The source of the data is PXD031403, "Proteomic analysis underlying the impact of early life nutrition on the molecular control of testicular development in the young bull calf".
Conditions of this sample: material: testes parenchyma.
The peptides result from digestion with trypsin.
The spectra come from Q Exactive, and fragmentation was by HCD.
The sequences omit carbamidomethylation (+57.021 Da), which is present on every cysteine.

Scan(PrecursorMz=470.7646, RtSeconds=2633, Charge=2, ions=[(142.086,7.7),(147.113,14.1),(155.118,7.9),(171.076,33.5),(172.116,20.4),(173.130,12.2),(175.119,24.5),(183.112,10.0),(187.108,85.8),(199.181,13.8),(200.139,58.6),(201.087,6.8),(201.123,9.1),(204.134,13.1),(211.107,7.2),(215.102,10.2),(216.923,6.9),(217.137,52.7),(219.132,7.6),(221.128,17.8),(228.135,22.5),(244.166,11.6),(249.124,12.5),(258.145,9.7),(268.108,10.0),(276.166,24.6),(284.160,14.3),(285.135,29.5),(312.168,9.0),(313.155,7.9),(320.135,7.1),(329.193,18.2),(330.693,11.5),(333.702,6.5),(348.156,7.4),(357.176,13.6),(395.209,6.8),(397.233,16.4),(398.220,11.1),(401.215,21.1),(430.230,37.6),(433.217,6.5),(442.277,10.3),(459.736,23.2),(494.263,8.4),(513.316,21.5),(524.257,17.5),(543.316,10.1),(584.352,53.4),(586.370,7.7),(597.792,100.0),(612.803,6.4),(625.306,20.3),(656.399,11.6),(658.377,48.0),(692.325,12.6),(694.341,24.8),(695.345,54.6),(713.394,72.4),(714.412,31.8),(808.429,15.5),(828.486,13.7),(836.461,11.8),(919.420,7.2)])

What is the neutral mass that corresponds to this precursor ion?
939.515 Da = 2 × (m/z − 1.00728).

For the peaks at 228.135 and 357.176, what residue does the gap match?
Taking the difference yields 129.041, in agreement with glutamate (E), residue mass 129.043.

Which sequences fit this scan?
NLEAALPGR
Confidence: very high
Lower-ranked matches: none

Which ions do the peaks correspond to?
y1: 175.119
a2: 200.139
b2-NH3: 211.107
b2: 228.135
y3-NH3: 312.168
y3: 329.193
b3: 357.176
y4: 442.277
y5: 513.316
y6: 584.352
y7: 713.394